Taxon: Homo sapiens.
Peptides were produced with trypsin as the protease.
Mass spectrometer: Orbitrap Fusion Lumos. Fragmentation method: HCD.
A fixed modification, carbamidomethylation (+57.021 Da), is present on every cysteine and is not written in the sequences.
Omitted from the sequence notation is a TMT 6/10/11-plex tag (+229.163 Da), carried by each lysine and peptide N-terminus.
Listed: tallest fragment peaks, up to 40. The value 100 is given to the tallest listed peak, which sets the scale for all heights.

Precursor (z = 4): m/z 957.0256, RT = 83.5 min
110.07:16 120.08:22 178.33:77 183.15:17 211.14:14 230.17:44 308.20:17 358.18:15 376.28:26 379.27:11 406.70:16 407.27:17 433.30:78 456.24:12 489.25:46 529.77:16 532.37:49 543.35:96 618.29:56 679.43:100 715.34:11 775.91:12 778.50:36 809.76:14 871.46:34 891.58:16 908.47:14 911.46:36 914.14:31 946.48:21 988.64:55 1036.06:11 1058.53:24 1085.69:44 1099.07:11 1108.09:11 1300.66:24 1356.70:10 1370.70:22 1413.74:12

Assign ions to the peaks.
immonium H = 110.07; immonium F = 120.08; int. PL-CO = 183.15; int. PL = 211.14; cleaved tag = 230.17; int. PPL = 308.20; y(1)+ = 376.28; int. PPLV = 407.27; y(2)+ = 433.30; b(3)+ = 489.25; y(3)+ = 532.37; y(8)++ = 543.35; b(4)+ = 618.29; y(4)+ = 679.43; b(5)+ = 715.34; b(12)++ = 775.91; y(5)+ = 778.50; y(6)+ = 891.58; b(7)+ = 911.46; b(21)+++ = 914.14; b(22)+++ = 946.48; y(7)+ = 988.64; b(14)++ = 1036.06; b(8)+ = 1058.53; y(8)+ = 1085.69; b(16)++ = 1108.09; b(10)+ = 1300.66; b(21)++ = 1370.70; b(11)+ = 1413.74

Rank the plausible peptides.
GSDEPPVFLEIHYKGSPNANEPPLVFVGK (0.99)

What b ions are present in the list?
b3, b4, b5, b7, b8, b10, b11, b12, b14, b16, b21 and b22.